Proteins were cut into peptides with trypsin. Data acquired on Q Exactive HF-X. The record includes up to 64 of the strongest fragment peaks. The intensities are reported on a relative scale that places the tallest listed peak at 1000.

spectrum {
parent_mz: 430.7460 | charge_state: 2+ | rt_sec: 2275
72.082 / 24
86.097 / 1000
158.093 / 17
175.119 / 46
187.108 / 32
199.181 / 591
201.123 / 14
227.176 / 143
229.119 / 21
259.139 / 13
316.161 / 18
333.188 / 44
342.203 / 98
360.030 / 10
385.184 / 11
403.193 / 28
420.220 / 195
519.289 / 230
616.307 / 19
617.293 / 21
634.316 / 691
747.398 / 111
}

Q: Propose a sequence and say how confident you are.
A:
- LLN[Deamidated]VSGTR | 0.99

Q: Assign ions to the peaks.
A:
ion	m/z
y1	175.119
y3	333.188
y4	420.220
y5	519.289
y6	634.316
y7	747.398
b2	227.176
b3	342.203
y1-NH3	158.093
y2-NH3	259.139
y3-NH3	316.161
y4-NH3	403.193
y6-H2O	616.307
y6-NH3	617.293
a2	199.181
VS internal	187.108
LN[Deamidated]-CO internal	201.123
LN[Deamidated] internal	229.119
imm(V)	72.082
imm(L/I)	86.097

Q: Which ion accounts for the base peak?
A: The ion at m/z 86.097 is imm(L/I), corresponding to the immonium ion of leucine or isoleucine.

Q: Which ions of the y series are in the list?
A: y1, y3, y4, y5, y6 and y7.